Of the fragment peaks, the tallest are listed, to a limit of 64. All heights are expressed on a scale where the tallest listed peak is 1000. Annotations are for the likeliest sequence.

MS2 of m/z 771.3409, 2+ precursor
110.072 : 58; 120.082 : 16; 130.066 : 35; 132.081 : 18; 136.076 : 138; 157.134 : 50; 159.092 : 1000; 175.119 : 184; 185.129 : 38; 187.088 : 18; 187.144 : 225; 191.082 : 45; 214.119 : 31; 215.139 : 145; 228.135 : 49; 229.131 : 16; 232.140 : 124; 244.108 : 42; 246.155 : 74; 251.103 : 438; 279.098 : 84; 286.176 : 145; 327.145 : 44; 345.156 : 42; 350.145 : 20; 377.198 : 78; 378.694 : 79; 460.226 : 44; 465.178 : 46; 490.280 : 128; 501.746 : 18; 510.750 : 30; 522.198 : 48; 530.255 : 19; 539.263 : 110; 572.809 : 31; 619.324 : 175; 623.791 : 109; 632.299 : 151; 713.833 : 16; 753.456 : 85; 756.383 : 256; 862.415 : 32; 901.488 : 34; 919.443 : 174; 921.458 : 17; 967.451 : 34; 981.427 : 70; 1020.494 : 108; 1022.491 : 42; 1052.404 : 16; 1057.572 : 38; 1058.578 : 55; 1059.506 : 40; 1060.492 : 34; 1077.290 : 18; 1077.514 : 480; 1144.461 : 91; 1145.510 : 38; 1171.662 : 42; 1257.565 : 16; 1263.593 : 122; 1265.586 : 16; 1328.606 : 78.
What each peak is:
y1	175.119
y2	246.155
y3	377.198
y4	490.280
y5	619.324
y6	756.383
y6++	378.694
y7	919.443
y7++	460.226
y8	1020.494
y8++	510.750
y9	1077.514
y9++	539.263
y10	1263.593
y10++	632.299
y11++	713.833
b2	279.098
b3	465.178
b4	522.198
b8	1052.404
y2-NH3	229.131
y8-H2O++	501.746
y9-H2O	1059.506
y9-NH3	1060.492
y9-H2O++	530.255
y10-NH3++	623.791
a2	251.103
internal WG	244.108
internal WGT-H2O	327.145
internal WGT	345.156
imm(H)	110.072
imm(Y)	136.076
imm(W)	159.092
Proposed peptide: DYWGTYHELMAR
ID confidence: 90%
Close rivals: none
Modifications: none
Calculated mass: 1540.6769 Da
Mass error: -6.3 ppm
Protein's organism: Paracoccus denitrificans
Precursor neutral mass: 1540.667 Da
Residues whose order the peaks leave open: none

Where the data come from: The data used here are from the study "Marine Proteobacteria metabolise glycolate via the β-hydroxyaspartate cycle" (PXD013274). Species: Paracoccus denitrificans PD1222. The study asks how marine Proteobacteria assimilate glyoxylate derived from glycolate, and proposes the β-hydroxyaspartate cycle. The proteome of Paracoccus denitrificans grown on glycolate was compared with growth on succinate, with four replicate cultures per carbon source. Sample details: strain: PD1222; material: cells; time: mid-exponential phase; extract: SDS lysate, tryptic peptides (SP3). Protease: trypsin. Measurements were performed with Q Exactive as the instrument.